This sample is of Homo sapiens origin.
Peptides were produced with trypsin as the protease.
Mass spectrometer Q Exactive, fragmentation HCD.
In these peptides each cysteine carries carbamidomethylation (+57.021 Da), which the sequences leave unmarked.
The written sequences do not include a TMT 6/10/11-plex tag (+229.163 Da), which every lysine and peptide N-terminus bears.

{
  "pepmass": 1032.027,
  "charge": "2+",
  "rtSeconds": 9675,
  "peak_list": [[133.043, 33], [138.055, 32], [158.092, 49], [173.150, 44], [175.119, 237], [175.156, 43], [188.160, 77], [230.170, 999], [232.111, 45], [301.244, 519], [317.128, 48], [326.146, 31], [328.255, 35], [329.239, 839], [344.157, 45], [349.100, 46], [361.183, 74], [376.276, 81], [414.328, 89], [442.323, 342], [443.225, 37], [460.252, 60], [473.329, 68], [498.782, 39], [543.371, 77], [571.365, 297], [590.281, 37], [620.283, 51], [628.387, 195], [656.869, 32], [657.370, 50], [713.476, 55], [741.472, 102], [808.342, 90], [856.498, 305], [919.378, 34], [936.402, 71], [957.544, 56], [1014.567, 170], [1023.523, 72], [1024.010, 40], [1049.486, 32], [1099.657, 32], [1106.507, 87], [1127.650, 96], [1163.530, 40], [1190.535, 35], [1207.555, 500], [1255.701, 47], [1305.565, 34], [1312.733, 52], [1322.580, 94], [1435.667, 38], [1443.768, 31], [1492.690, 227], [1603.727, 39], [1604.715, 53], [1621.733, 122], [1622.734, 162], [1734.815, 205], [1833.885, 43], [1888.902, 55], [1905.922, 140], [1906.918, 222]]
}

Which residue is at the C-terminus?
Arginine (R)

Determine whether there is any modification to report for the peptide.
Negative.

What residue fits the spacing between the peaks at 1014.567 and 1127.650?
Peak-to-peak difference 113.083; matches leucine or isoleucine (L/I), residue mass 113.084.

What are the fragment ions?
175.119 is y1 +R, 361.183 is y3 +GE, 460.252 is y4 +V, 620.283 is y5 +C, 808.342 is y7 +GM, 936.402 is y8 +Q, 1049.486 is y9 +L, 1106.507 is y10 +G, 1207.555 is y11 +T, 1322.580 is y12 +D, 1435.667 is y13 +L, 1492.690 is y14 +G, 1621.733 is y15 +E, 1734.815 is y16 +I, 329.239 is b1 +V, 442.323 is b2 +I, 571.365 is b3 +E, 628.387 is b4 +G, 741.472 is b5 +L, 856.498 is b6 +D, 957.544 is b7 +T, 1014.567 is b8 +G, 1127.650 is b9 +L, 1255.701 is b10 +Q, 1312.733 is b11 +G, 1443.768 is b12 +M, 158.092 is y1-NH3, 344.157 is y3-NH3, 443.225 is y4-NH3, 919.378 is y8-NH3, 1190.535 is y11-NH3, 1305.565 is y12-NH3, 1603.727 is y15-H2O, 1604.715 is y15-NH3, 301.244 is a1, 414.328 is a2, 543.371 is a3, 713.476 is a5, 1099.657 is a9, 317.128 is int(QGM), 349.100 is int(GMC), 133.043 is imm. C(cam), 230.170 is cleaved tag, 1622.734 is y15 isotope

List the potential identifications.
VIEGLDTGLQGMCVGER
Confidence: near certain, 99%

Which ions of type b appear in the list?
b1, b2, b3, b4, b5, b6, b7, b8, b9, b10, b11 and b12.

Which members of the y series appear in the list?
y1, y3, y4, y5, y7, y8, y9, y10, y11, y12, y13, y14, y15 and y16.